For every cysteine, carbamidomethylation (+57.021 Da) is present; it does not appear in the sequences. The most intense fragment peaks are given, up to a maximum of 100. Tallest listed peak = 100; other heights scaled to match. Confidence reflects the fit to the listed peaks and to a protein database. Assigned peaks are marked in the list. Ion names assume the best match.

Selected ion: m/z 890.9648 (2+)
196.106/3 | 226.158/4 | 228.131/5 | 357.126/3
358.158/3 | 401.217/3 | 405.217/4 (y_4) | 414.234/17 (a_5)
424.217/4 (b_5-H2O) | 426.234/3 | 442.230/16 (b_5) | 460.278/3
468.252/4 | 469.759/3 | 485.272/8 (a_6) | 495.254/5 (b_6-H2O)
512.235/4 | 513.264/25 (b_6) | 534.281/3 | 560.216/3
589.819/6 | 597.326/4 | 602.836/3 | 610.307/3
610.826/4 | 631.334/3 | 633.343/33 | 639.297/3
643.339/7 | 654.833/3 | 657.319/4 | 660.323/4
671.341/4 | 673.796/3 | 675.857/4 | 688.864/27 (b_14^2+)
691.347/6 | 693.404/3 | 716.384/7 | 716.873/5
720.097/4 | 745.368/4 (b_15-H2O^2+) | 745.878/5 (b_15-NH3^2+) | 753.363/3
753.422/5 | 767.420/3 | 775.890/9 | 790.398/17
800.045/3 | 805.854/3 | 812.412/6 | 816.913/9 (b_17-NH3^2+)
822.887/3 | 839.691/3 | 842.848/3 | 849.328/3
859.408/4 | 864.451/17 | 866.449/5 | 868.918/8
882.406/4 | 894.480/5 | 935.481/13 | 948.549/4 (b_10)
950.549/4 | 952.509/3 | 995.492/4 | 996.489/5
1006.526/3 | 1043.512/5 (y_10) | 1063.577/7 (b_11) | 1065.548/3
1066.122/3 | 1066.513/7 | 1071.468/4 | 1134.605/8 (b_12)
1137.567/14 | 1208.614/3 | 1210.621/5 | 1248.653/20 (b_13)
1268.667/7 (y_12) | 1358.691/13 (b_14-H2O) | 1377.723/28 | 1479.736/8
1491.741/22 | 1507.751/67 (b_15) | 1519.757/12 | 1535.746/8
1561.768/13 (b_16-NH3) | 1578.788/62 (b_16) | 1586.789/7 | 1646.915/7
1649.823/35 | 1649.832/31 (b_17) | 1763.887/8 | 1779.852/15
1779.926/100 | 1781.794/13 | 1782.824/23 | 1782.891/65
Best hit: AAEGIAPKPLDANQMAAL (prob. 99%)
Chemical formula: C77H129N21O25S; Bonds covered: 11 of 17; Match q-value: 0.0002; Protein: Aconitate hydratase B (acnB, P36683); Position in protein: 13-30; Organism: Escherichia coli; Observed mass: 1779.915 Da; Termini: one end was not made by the enzyme

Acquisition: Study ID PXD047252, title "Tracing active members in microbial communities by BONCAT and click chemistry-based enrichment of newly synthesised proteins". Organisms in this study: Saccharomyces cerevisiae and Escherichia coli str. K-12 substr. W3110. Conditions of this sample: extract: newly synthesised protein eluate (amino acid-blocked streptavidin beads). Proteins were subjected to digestion with trypsin. Spectra from Bruker Daltonics timsTOF series.